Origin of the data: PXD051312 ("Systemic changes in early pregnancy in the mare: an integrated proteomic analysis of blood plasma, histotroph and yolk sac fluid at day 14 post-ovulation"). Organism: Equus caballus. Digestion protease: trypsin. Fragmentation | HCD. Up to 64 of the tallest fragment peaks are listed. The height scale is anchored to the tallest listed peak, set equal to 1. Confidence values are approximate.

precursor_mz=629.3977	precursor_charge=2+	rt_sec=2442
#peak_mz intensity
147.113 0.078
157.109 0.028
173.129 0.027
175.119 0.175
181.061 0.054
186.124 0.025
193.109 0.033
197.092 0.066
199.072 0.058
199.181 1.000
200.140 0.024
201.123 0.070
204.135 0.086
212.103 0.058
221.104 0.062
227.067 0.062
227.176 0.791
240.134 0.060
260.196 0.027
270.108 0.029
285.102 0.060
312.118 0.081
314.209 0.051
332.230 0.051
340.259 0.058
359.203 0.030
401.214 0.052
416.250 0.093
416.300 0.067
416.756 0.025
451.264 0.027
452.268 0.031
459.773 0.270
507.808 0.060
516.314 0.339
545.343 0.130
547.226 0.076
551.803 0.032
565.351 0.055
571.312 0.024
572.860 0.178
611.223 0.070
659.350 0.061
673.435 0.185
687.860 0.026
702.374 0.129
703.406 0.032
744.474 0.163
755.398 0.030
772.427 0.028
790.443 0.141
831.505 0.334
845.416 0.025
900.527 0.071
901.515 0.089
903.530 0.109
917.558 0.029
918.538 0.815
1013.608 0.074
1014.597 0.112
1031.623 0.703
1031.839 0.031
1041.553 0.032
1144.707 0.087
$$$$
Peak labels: y1 = 147.113; LS-CO internal = 173.129; a2 = 199.181; AK internal = 200.140; LS internal = 201.123; b2 = 227.176; y2 = 260.196; LLS internal = 314.209; b3 = 340.259; y3 = 416.300; y8-NH3^2 = 451.264; y8^2 = 459.773; y9-NH3^2 = 507.808; y9^2 = 516.314; y4 = 545.343; y10^2 = 572.860; y5 = 673.435; y6 = 744.474; y7 = 831.505; y8-H2O = 900.527; y8-NH3 = 901.515; y8 = 918.538; y9-H2O = 1013.608; y9-NH3 = 1014.597; y9 = 1031.623; y10 = 1144.707
Matches:
1. ILLSSAKERLK - 99%
Formula: C56H104N16O16
Calculated monoisotopic mass: 1256.7816 Da
Intensity explained: 73%
Cleavages seen: 10 of 10
Protein match: Albumin (ALB, P35747)
Organism: Equus caballus